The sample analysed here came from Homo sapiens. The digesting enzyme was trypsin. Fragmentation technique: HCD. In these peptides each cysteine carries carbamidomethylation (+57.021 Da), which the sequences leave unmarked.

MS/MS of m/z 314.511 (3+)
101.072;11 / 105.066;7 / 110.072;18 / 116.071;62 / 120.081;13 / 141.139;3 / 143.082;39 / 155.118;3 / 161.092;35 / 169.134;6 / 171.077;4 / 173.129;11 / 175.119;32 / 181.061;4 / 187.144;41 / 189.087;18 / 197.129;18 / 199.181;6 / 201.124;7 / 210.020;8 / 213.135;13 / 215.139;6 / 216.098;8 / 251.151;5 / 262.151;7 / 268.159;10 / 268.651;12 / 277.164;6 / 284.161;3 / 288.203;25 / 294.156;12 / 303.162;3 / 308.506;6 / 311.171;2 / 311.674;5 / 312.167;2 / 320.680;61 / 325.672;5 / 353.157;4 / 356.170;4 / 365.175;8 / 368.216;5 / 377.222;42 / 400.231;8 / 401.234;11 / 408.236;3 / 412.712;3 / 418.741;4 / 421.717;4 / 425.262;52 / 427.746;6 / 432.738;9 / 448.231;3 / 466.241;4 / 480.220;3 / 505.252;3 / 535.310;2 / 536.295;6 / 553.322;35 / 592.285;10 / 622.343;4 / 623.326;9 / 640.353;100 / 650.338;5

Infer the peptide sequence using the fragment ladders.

Neutral mass 940.511 Da (precursor m/z 314.511, 3+).

y ladder, read from the C-terminal end, beginning with water plus a proton (19.018):
y1 175.119: +156.101 = R
y2 288.203: +113.084 = L/I
y3 425.262: +137.059 = H
y4 553.322: +128.060 = Q
y5 640.353: +87.031 = S
How far from the last y ion to MH+? 301.17 = a gap that this step does not resolve

The steps fix [gap 301.17]SQHLR, where a mass stands for residues that they leave open. Read L as L or I.

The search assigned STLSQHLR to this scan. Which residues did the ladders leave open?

301.17: STL, 301.164 by calculation
The whole peptide comes to 940.509 Da, against 940.511 measured.

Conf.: very high, 99%
Fragment annotation:
mz,ion
640.353,y5+
320.680,y5++
425.262,y3+
377.222,y6++
187.144,internal TL-CO
553.322,y4+
161.092,a2+
175.119,y1+
288.203,y2+
189.087,b2+
110.072,H immonium
197.129,internal TL-H2O
213.135,y3++
268.651,y4-NH3++
101.072,Q immonium
173.129,internal LS-CO
623.326,y5-NH3+
216.098,internal SQ
201.124,internal LS
215.139,internal TL
308.506,precursor-H2O+++
536.295,y4-NH3+
277.164,y4++
427.746,y7++
368.216,y6-H2O++
311.674,y5-H2O++
251.151,internal HL
418.741,y7-H2O++
466.241,internal LSQH
622.343,y5-H2O+
353.157,internal SQH
171.077,b2-H2O+
284.161,b3-H2O+
408.236,y3-NH3+
535.310,y4-H2O+
312.167,y5-NH3++